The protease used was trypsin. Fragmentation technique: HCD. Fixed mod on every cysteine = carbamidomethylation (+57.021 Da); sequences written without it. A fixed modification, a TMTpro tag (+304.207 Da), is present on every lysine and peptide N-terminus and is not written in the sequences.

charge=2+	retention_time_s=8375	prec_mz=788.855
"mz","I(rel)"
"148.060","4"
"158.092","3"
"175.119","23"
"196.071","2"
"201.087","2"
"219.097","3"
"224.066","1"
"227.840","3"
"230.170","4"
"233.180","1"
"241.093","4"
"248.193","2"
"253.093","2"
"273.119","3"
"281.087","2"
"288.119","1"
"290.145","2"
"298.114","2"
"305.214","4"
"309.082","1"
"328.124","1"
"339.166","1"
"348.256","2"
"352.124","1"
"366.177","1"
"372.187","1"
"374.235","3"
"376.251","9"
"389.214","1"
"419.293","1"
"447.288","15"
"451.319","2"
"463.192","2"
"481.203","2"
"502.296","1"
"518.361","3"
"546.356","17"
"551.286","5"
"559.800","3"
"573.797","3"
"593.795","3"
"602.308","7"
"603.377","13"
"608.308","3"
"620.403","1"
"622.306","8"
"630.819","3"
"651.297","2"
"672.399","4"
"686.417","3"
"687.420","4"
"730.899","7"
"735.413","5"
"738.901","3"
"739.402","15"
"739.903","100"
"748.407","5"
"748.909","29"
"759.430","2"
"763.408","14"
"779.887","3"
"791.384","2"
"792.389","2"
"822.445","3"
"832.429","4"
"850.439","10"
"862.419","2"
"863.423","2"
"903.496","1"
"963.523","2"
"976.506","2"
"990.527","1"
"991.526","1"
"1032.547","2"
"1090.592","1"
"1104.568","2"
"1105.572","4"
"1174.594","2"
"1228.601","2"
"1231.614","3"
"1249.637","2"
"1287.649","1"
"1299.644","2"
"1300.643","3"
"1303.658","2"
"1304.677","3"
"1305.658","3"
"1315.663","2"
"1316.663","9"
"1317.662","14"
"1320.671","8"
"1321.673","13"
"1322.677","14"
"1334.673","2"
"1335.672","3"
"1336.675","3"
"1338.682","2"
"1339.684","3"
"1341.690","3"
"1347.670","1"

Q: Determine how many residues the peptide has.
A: It has 13 residues.

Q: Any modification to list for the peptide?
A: Yes; phosphorylation on S8.

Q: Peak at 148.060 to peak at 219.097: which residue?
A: The gap equals 71.037 and corresponds to alanine (A), which has a residue mass of 71.037.

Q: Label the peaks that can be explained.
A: 148.060 y1 +E, 219.097 y2 +A, 376.251 b1 +A, 447.288 b2 +A, 546.356 b3 +V, 603.377 b4 +G, 763.408 b5 +C, 850.439 b6 +S, 963.523 b7 +L, 201.087 y2-H2O, 832.429 b6-H2O, 1032.547 b8-H3PO4, 348.256 a1, 419.293 a2, 518.361 a3, 735.413 a5, 822.445 a6, 305.214 tag ion

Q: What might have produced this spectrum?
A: AAVGCSLS[Phospho]NGGAE (confidence 0.99)